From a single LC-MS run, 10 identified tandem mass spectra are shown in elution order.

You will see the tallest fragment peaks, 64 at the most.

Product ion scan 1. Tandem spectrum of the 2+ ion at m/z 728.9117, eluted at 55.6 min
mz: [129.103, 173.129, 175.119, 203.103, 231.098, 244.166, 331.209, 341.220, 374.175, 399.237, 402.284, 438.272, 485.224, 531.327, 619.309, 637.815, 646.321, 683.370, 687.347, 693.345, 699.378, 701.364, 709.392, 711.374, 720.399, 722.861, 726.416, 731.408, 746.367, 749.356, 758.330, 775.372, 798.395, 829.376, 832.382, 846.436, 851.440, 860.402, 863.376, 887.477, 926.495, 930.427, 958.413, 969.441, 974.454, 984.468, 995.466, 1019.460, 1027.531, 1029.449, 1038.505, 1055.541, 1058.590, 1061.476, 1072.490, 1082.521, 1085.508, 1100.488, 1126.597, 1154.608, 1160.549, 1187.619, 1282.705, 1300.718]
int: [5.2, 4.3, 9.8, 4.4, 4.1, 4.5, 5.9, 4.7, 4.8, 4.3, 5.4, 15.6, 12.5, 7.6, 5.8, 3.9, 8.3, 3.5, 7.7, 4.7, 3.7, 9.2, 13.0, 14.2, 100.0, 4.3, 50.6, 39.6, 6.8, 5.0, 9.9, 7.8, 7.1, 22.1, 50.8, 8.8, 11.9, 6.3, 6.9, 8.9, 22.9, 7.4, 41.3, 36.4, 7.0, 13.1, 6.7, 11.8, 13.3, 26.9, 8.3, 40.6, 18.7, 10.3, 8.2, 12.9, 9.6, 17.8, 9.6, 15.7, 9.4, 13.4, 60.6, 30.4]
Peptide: RLEVIDAEEVKR (very high)
Peak identities:
175.119 y1
399.237 b3
402.284 y3
531.327 y4
709.392 b6-NH3
720.399 prec-NH3(2+)
726.416 b6
731.408 y6
846.436 y7
926.495 b8
1038.505 b9-NH3
1055.541 b9
1058.590 y9
1154.608 b10
1282.705 b11
1300.718 y11

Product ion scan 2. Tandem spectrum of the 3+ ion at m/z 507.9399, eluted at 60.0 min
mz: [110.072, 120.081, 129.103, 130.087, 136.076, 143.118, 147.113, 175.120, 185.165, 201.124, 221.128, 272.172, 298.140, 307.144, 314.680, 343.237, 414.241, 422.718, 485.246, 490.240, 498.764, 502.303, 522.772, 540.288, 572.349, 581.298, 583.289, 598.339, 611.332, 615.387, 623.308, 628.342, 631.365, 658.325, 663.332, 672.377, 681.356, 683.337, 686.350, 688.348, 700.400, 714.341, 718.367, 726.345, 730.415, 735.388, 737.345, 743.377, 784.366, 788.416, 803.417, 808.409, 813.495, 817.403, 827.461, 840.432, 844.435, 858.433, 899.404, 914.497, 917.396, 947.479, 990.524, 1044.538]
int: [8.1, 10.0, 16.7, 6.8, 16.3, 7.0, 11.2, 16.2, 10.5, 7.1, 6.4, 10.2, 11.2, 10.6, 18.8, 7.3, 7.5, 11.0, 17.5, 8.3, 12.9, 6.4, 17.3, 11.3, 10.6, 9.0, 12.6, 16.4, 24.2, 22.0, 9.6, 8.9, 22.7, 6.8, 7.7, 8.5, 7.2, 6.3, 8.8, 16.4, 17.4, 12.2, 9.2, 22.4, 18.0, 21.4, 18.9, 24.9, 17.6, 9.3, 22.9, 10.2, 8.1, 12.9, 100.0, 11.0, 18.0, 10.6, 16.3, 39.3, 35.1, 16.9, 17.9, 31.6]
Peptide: TFTKPPLGGPYSEK (high)
Peak identities:
120.081 Imm-F
129.103 y1-H2O
130.087 y1-NH3
136.076 Imm-Y
147.113 y1
221.128 a2
522.772 y10(2+)
623.308 y5
628.342 y12-H2O(2+)
672.377 b6
688.348 b13(2+)
737.345 y7
947.479 y9
1044.538 y10

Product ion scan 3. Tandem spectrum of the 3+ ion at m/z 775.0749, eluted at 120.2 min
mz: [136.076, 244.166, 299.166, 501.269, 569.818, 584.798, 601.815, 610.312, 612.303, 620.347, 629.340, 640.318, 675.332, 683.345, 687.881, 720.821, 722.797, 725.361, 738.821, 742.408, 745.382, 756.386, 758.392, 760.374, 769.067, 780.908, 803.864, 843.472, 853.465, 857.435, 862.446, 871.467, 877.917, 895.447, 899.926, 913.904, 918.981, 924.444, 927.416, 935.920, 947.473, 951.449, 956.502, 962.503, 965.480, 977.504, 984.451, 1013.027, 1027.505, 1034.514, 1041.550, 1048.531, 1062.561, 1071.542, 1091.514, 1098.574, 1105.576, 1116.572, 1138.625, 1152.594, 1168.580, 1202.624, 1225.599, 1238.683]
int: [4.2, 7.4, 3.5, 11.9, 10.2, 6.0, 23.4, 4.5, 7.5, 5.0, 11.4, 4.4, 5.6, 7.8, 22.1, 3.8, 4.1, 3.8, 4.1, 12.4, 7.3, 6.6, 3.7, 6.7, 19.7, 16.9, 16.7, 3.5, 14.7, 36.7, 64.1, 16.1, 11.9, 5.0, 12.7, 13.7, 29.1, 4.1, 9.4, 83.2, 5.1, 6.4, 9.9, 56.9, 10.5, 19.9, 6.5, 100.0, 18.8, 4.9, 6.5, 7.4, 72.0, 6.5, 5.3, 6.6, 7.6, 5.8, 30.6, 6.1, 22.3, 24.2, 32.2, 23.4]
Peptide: QAVTSLYADQIRPYQSEVVR (high)
Protein match: OST-HTH associated domain protein (BN1205_045610, V4ZCY6) | Species: Toxoplasma gondii
Peak identities:
136.076 Imm-Y
299.166 b3
687.881 y11(2+)
745.382 y12(2+)
769.067 prec-H2O(3+)
780.908 y13(2+)
862.446 y14(2+)
918.981 y15(2+)
962.503 y16(2+)
977.504 y8
1013.027 y17(2+)
1062.561 y18(2+)
1116.572 y9-NH3
Probable co-eluting peptide: IKGDVPSVGLEGPDVDLQGPEAK (3+), giving y5 501.269, y7 742.408, y8 857.435, y9 956.502, y11 1168.580, y12 1225.599

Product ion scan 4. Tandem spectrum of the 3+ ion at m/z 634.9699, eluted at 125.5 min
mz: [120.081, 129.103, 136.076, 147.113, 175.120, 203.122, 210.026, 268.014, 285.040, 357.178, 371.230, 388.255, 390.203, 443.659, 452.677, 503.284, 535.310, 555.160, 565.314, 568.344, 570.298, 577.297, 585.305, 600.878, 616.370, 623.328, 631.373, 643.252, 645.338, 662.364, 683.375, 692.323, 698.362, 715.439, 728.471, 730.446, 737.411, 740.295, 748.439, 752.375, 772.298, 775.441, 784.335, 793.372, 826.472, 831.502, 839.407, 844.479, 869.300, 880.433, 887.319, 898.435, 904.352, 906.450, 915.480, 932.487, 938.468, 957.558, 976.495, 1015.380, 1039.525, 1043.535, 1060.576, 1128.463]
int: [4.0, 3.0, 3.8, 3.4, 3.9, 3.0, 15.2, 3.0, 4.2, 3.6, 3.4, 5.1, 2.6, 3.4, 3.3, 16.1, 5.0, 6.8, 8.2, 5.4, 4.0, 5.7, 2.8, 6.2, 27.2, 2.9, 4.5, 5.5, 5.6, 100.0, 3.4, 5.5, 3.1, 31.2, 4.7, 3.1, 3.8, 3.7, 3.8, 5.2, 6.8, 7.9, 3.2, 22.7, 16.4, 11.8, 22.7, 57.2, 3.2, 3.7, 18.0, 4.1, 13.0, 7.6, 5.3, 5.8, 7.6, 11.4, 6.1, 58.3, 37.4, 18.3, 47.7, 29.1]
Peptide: SGMTHEEDQLIPNLYR (high)
Protein match: Pre-mRNA processing splicing factor PRP8 (BN1205_023800, B6KJP5) | Species: Toxoplasma gondii
Peak identities:
136.076 Imm-Y
175.120 y1
357.178 DQL internal
565.314 y4
643.252 b6
645.338 y5-NH3
662.364 y5
772.298 b7
775.441 y6
869.300 b8-H2O
887.319 b8
1015.380 b9
1128.463 b10

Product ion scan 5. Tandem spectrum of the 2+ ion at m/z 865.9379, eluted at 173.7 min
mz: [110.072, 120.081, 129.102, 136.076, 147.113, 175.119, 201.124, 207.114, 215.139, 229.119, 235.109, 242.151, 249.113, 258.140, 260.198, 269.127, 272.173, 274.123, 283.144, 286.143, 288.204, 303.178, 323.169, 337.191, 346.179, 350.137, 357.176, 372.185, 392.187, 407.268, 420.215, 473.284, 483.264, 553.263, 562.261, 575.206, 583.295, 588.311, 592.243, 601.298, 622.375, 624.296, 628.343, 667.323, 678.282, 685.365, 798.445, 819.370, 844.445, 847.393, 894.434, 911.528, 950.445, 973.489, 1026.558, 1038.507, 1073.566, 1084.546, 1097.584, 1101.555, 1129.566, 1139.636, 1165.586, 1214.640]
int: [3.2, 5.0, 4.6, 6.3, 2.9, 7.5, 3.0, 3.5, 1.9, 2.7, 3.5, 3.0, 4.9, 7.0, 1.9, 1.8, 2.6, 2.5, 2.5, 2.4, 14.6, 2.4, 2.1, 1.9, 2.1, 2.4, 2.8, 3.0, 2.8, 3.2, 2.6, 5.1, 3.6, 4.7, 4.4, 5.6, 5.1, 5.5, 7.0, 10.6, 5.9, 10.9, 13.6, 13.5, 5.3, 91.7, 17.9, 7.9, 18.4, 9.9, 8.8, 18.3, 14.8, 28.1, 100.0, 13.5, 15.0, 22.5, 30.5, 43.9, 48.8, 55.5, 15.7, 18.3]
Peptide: SFDNQIDLLPANDLR (very high)
Peak identities:
120.081 Imm-F
175.119 y1
201.124 ID-CO internal
207.114 a2
229.119 ID internal
235.109 b2
242.151 QI internal
288.204 y2
350.137 b3
357.176 QID internal
575.206 b5-NH3
588.311 y5
592.243 b5
685.365 y6
798.445 y7
911.528 y8
1026.558 y9
1139.636 y10

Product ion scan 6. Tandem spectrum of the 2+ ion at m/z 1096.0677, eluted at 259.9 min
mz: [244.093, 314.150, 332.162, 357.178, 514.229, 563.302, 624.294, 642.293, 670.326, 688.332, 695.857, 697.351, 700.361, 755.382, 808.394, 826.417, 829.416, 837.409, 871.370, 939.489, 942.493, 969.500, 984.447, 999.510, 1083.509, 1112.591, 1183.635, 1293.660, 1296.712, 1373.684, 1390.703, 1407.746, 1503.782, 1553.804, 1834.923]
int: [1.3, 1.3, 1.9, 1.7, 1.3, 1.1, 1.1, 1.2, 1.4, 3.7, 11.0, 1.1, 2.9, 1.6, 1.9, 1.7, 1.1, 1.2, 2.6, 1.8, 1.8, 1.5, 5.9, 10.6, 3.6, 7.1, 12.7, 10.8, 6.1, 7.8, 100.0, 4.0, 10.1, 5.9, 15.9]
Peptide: QDIPSFLPPLVLSC(cam)TSSSSR (high)
Protein match: RNA helicase (BN1205_067220, B9PMM2) | Species: Toxoplasma gondii
Peak identities:
244.093 b2
332.162 y3-NH3
357.178 b3
624.294 y6
670.326 b6-H2O
688.332 b6
695.857 y13(2+)
871.370 y8
984.447 y9
1083.509 y10
1293.660 y12
1373.684 y13-NH3
1390.703 y13
1503.782 y14
1834.923 y17

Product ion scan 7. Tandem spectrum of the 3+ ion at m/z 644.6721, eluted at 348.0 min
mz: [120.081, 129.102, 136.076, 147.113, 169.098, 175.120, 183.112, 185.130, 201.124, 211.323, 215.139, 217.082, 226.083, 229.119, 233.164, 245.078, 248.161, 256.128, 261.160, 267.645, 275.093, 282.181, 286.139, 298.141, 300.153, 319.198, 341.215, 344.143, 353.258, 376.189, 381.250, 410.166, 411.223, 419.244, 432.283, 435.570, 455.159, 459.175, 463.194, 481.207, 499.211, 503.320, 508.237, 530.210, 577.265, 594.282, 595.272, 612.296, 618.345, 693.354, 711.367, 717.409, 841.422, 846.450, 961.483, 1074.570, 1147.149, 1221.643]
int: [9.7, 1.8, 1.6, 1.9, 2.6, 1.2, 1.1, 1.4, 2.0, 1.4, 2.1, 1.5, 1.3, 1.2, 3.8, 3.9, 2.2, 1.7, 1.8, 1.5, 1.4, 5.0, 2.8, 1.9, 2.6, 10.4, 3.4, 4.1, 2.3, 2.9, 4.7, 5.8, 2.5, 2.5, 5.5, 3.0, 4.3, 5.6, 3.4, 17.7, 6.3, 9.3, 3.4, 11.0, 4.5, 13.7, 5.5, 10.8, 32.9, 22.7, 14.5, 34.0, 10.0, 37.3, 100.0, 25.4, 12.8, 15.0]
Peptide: ENSPAIVFIDEVDAIATK (very high)
Peak identities:
120.081 Imm-F
129.102 y1-H2O
147.113 y1
169.098 PA internal
185.130 AI internal
201.124 ID-CO internal
217.082 DE-CO internal
226.083 b2-H2O
229.119 ID internal
233.164 FI-CO internal
245.078 DE internal
248.161 y2
256.128 SPA internal
261.160 FI internal
282.181 PAI internal
286.139 VDA internal
300.153 DAI internal
319.198 y3
344.143 DEV internal
376.189 FID internal
381.250 PAIV internal
410.166 b4-H2O
432.283 y4
459.175 DEVD internal
481.207 b5-H2O
499.211 b5
503.320 y5
594.282 b6-H2O
595.272 b6-NH3
612.296 b6
618.345 y6
693.354 b7-H2O
711.367 b7
717.409 y7
846.450 y8
961.483 y9
1074.570 y10
1221.643 y11

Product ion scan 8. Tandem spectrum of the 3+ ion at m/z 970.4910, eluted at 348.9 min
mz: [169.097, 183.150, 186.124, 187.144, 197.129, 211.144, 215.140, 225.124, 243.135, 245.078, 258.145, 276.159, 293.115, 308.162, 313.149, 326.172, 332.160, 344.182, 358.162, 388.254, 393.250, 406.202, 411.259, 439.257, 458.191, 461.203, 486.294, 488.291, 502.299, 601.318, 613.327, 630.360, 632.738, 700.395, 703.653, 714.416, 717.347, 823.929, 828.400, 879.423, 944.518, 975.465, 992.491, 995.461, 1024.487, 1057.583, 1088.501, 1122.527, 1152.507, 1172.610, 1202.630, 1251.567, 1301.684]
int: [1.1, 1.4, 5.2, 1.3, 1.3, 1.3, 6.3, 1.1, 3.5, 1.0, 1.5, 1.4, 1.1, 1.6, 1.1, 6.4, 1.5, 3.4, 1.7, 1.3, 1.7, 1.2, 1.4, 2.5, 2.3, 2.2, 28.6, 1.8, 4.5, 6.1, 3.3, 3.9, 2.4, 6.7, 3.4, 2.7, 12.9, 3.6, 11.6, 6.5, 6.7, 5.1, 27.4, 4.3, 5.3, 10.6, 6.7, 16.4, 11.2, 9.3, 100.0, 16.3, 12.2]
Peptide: ELTLEFM(ox)DLYSHLVPIYEVDPLEK (high)
Protein match: Pre-mRNA processing splicing factor PRP8 (BN1205_023800, B6KJP5) | Species: Toxoplasma gondii
Peak identities:
183.150 PI-CO internal
197.129 VP internal
211.144 PI internal
215.140 a2
225.124 b2-H2O
243.135 b2
258.145 y2-H2O
276.159 y2
293.115 YE internal
326.172 b3-H2O
344.182 b3
439.257 b4-H2O
486.294 y4
601.318 y5
700.395 y6
717.347 PIYEVD internal
975.465 y8-NH3
992.491 y8
1202.630 y10
1301.684 y11

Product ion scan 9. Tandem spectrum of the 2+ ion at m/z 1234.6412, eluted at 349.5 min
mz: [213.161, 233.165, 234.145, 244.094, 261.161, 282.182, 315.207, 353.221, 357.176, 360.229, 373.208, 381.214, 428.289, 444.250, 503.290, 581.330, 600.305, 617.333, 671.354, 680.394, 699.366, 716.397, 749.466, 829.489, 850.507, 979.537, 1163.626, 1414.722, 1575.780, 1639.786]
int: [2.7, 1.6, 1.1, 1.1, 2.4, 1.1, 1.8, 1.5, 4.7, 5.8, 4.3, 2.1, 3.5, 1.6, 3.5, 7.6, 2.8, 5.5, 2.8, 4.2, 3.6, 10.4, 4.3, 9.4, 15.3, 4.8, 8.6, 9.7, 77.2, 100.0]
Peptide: VLFLENLPEDATM(ox)EGLVSLFSK (high)
Protein match: RNA recognition motif-containing protein (BN1205_093860, B9PJK0) | Species: Toxoplasma gondii
Peak identities:
213.161 b2
233.165 LF-CO internal
234.145 y2
244.094 EN internal
261.161 LF internal
357.176 LEN internal
360.229 b3
381.214 y3
503.290 LFLE internal
581.330 y5
680.394 y6
699.366 b6-NH3
716.397 b6
829.489 b7
850.507 y8
979.537 y9
1163.626 y11-CH4SO
1639.786 y15

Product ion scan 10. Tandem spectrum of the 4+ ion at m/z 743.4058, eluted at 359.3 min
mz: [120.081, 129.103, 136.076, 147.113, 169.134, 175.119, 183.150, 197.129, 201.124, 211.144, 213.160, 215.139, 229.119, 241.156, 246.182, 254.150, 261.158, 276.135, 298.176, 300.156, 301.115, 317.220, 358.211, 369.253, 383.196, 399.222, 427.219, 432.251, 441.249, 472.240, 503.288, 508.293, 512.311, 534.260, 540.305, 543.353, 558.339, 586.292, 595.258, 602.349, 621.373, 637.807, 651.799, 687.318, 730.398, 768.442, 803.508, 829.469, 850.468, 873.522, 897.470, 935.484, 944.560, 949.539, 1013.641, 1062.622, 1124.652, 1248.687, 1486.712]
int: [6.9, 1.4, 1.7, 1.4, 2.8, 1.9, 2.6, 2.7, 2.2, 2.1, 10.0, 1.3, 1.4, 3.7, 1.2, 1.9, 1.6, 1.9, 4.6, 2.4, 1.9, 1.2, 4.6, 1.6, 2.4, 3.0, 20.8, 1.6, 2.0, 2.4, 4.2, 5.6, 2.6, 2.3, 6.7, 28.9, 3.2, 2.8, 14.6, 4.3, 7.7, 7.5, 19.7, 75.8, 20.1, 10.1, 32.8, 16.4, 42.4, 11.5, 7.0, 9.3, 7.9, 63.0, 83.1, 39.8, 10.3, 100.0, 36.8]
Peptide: SDC(cam)PGHLGHIDLALPVFQPIFLPSLVK (high)
Protein match: DNA-directed RNA polymerase subunit (BN1205_104680, V4YU85) | Species: Toxoplasma gondii
Peak identities:
120.081 Imm-F
129.103 y1-H2O
147.113 y1
169.134 PV-CO internal
183.150 LP-CO internal
197.129 PV internal
201.124 SL internal
211.144 LP internal
213.160 LV internal
215.139 y4-NH3(2+)
229.119 ID internal
246.182 y2
261.158 IF internal
276.135 FQ internal
298.176 LPS internal
300.156 DLA internal
358.211 PIF internal
543.353 y5
595.258 b11(2+)
651.799 b12(2+)
687.318 b13(2+)
803.508 y7
1013.641 y9
1486.712 b14

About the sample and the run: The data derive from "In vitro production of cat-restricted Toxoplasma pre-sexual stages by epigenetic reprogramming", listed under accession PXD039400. Species listed for the study: Homo sapiens and Toxoplasma gondii RH. The sample: strain: RH AP2XII-1 mAID / AP2XI-2 mAID; material: infected human foreskin fibroblast cells; genotype: AP2XII-1 and AP2XI-2 conditional double knockdown (auxin-inducible degron); treatment: indole-3-acetic acid (AP2 depletion); time: 48 h; medium: DMEM with 10% fetal bovine serum. The proteins had been digested by trypsin. Which instrument? Q Exactive HF.